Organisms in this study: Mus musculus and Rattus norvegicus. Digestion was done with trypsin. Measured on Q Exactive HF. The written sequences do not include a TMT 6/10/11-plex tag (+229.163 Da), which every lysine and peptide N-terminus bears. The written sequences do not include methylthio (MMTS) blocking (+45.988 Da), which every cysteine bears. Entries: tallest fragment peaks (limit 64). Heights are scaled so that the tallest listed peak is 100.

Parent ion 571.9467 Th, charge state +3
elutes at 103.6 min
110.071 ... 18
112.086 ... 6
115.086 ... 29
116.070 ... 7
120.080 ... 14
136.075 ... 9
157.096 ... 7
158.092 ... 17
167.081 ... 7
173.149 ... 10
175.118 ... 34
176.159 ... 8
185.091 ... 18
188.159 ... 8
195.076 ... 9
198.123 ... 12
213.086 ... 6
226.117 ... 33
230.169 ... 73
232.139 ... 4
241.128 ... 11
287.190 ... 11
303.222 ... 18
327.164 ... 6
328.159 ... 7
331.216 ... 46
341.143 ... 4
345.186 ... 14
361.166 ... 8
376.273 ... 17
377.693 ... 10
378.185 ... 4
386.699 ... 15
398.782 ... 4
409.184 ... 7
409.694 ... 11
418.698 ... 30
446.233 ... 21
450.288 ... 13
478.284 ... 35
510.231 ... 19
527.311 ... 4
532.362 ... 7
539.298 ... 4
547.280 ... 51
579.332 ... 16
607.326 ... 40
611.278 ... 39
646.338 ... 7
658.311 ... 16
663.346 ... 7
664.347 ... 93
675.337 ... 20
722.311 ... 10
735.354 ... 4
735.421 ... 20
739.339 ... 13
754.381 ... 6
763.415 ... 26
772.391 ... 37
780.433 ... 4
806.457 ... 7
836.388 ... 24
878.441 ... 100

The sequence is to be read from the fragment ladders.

The precursor ion (m/z 571.9467, charge 3+) has a neutral mass of 1712.818 Da.

y ions, from the C-terminus, starting at water plus a proton (19.018):
y1 175.118: +156.100 = R
y3 409.184: +234.066 = a mass that would fit M(+15.99) + S
y4 510.231: +101.047 = T
y5 611.278: +101.047 = T
y6 739.339: +128.061 = Q
y7 836.388: +97.049 = P
Between the last y ion and the whole peptide (MH+): 877.44 = an open gap

b ladder, read from the N-terminal end, beginning with a proton (1.007):
b1 331.216: +330.209 = T with the terminal +229.16
b2 478.284: +147.068 = F
b3 607.326: +129.042 = E
b4 664.347: +57.021 = G
b5 763.415: +99.068 = V
b6 878.441: +115.026 = D

These steps get as far as TFEGVDPQTT[234.066 Da]R, leaving the gaps open.

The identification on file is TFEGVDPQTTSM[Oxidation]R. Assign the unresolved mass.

SM[Oxidation] weighs 234.067, for the gap of 234.066.
The peptide's calculated mass is 1712.824 Da.

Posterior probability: 0.99
Fragment annotation:
immonium R-NH3 112.09
immonium F 120.08
internal-GV 157.10
y1-NH3 158.09
y1 175.12
internal-DP-CO 185.09
internal-PQ-CO 198.12
internal-DP 213.09
internal-PQ 226.12
intact tag 230.17
a1 303.22
internal-PQT 327.16
b1 331.22
internal-DPQ 341.14
y3-CH4SO 345.19
y6-H2O²⁺ 361.17
y7-CH4SO²⁺ 386.70
y3 409.18
y7-H2O²⁺ 409.69
y7²⁺ 418.70
y4-CH4SO 446.23
a2 450.29
b2 478.28
y4 510.23
y5-CH4SO 547.28
a3 579.33
b3 607.33
y5 611.28
b4-H2O 646.34
b4 664.35
y6-CH4SO 675.34
y6-NH3 722.31
a5 735.42
y6 739.34
b5 763.42
y7-CH4SO 772.39
y7 836.39
b6 878.44